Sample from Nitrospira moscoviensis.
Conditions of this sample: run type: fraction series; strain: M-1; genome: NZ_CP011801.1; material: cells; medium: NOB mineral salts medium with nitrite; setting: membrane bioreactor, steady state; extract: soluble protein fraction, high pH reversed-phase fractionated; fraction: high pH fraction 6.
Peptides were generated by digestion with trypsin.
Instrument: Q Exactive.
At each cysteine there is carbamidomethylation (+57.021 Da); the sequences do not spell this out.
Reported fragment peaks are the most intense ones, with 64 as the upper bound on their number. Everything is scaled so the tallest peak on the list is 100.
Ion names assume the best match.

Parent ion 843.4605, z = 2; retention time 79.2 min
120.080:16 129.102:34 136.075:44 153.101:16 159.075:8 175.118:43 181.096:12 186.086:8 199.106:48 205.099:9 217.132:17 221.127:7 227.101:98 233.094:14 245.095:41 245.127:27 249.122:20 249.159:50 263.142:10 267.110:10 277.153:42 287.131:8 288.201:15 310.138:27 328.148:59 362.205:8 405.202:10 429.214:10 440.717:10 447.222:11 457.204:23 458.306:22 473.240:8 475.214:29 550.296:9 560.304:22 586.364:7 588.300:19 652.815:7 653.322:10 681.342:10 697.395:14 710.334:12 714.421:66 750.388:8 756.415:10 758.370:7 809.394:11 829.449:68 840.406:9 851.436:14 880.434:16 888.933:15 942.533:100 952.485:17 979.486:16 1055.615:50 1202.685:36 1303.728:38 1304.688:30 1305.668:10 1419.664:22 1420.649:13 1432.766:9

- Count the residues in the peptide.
  15 residues long.

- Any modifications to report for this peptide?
  None.

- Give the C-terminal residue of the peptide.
  That is arginine (R).

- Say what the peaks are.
  175.118  y1
288.201  y2
458.306  y4
586.364  y5
714.421  y6
829.449  y7
942.533  y8
1055.615  y9
1202.685  y10
1303.728  y11
1432.766  y12
697.395  y6-NH3
756.415  y13-H2O++
129.102  a2
310.138  int PET-H2O
328.148  int PET
362.205  int TFI
475.214  int PETF
588.300  int PETFI
120.080  Imm-F

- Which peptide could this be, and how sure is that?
  GVPETFIIDQQGIIR
Confidence in the match: 99%

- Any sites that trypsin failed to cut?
  It has none.